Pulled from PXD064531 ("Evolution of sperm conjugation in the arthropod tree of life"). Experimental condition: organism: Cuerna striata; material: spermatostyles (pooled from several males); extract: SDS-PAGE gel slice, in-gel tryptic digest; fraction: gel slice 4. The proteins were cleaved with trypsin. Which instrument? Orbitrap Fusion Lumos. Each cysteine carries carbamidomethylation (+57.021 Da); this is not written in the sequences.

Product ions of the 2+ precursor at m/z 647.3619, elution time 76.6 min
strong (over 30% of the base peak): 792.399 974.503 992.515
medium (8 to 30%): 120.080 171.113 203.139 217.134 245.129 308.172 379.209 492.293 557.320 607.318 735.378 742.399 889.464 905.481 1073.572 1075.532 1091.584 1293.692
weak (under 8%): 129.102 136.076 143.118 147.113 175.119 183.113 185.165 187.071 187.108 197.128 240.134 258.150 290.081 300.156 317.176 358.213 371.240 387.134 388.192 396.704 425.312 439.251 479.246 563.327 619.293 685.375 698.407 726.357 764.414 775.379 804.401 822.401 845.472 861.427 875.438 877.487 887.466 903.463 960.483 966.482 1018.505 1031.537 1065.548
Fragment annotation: 203.139 is y2, 171.113 is b2, 308.172 is b3, 379.209 is b4, 492.293 is b5, 607.318 is b6, 735.378 is b7, 792.399 is b8, 396.704 is b8²⁺, 905.481 is b9, 992.515 is b10, 1091.584 is b11, 775.379 is b8-NH3, 388.192 is b8-NH3²⁺, 887.466 is b9-H2O, 974.503 is b10-H2O, 1073.572 is b11-H2O, 143.118 is a2, 877.487 is a9, 187.108 is internal-SV, 300.156 is internal-ALD
Candidate: VAHALDQGLSVIA [0.99]
Chemical formula: C57H96N16O18; Calculated monoisotopic mass: 1292.7089 Da; Precursor error: +0.3 ppm; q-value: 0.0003